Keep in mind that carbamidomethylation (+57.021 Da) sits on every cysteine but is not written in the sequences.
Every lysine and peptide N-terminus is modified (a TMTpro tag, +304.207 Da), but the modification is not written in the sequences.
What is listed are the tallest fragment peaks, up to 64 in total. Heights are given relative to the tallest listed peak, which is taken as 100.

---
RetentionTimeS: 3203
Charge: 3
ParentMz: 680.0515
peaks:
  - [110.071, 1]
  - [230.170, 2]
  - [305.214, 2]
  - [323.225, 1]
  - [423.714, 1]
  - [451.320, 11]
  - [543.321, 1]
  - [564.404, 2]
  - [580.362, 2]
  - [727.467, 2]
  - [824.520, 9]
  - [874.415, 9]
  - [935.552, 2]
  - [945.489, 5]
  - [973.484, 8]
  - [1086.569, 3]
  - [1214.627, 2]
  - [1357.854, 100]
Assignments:
451.32: y(1) +K
564.40: y(2) +L
727.47: y(3) +Y
824.52: y(4) +P
543.32: b(2) +TH
874.42: b(5) +CGN
973.48: b(6) +V
1086.57: b(7) +L
1214.63: b(8) +Q
935.55: y(5)-NH3
945.49: a(6)
110.07: imm(H)
305.21: intact tag
Best match: THCGNVLQPYLK
P(correct): 0.99
Close rivals: none in contention
Mods: only the fixed ones
Chemical formula: C79[13C]14H150N20[15N]4O24S
Calculated monoisotopic mass: 2037.1327 Da
Cleavages seen: 8 of 11
Taxon: Rattus norvegicus
Neutral mass: 2037.133 Da

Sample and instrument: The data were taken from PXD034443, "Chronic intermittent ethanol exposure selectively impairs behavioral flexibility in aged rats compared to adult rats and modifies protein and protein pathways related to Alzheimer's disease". Biological source: Rattus norvegicus. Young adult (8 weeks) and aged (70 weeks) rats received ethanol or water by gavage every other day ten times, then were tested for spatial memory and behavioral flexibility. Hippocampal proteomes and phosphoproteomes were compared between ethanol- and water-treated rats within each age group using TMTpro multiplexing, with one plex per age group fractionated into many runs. Protease: trypsin. Data acquired on Q Exactive HF.